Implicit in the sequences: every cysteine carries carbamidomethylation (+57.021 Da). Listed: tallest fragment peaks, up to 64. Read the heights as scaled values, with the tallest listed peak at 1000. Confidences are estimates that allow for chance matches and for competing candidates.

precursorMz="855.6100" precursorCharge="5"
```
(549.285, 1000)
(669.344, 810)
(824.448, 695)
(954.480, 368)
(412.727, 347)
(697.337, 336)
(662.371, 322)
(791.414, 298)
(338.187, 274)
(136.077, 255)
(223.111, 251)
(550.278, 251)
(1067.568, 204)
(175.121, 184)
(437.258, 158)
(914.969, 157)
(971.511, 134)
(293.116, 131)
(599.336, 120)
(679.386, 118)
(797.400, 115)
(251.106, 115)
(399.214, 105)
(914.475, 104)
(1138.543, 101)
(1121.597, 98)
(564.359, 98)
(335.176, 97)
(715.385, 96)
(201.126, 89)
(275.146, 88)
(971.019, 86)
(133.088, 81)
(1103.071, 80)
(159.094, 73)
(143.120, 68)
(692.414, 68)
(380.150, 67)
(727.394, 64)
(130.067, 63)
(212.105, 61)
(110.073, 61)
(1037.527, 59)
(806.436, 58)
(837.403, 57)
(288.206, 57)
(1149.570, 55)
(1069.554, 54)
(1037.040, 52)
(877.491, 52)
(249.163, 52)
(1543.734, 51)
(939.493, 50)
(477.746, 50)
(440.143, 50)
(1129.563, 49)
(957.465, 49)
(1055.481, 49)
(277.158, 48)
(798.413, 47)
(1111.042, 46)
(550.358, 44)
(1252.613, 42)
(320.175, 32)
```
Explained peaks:
* 175.12 = y1+
* 338.19 = y2+
* 549.29 = y4+
* 275.15 = y4++
* 662.37 = y5+
* 791.41 = y6+
* 954.48 = y7+
* 477.75 = y7++
* 1067.57 = y8+
* 320.18 = y2-H2O+
* 437.26 = int(SLHV)
* 110.07 = immonium H
* 136.08 = immonium Y
* 159.09 = immonium W
Likeliest peptide: (carb)-EDCPSIQDRFHLSEIRSLHVLEGCWVLYELPNYR (confidence 60%)

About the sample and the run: Sampled organism(s): Homo sapiens. Fragmentation was done with HCD.